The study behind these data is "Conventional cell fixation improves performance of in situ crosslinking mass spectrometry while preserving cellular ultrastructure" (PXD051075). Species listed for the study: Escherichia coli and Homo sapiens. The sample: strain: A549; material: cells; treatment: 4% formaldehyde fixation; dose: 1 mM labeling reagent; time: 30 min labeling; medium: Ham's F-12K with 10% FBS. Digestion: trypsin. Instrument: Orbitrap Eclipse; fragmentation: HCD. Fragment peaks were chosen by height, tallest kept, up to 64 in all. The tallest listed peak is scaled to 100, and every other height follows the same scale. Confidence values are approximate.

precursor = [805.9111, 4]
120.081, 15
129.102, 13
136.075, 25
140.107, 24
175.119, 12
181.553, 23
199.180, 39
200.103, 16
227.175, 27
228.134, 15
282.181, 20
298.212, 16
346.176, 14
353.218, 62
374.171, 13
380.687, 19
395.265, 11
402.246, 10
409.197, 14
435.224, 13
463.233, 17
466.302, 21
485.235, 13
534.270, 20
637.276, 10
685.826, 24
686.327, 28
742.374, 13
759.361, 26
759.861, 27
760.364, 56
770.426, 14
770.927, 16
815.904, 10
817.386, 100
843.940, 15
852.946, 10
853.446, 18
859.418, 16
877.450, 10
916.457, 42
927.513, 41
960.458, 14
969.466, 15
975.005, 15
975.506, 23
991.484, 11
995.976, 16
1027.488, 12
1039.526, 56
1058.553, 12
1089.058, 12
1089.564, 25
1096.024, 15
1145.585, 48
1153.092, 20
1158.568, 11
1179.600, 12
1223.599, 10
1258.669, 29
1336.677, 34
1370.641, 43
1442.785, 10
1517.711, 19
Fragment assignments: 463.233 (y4) | 534.270 (y5 +A) | 760.364 (y7 +PE) | 380.687 (y7^2) | 817.386 (y8 +G) | 409.197 (y8^2) | 916.457 (y9 +V) | 435.224 (b4) | 1223.599 (b11) | 1336.677 (b12 +I) | 852.946 (b15^2 +PK[+56.0262]S) | 975.005 (b17^2 +PF) | 1039.526 (b18^2 +E) | 1089.058 (b19^2 +V) | 1153.092 (b20^2 +Q) | 853.446 (b23^3 +VGP) | 129.102 (y1-H2O) | 1027.488 (y10-NH3) | 346.176 (b3-H2O) | 843.940 (b15-H2O^2) | 298.212 (IAI internal) | 374.171 (PFE internal) | 395.265 (IPK[+56.0262] internal) | 742.374 (PK[+56.0262]SPFE internal) | 120.081 (imm. F) | 136.075 (imm. Y) | 975.506 (b17^2 iso1) | 1089.564 (b19^2 iso1)
Peptide candidates:
  YSIAITWGGHHIPK[+56.0262]SPFEVQVGPEAGMQK (0.40)
  something else (0.60)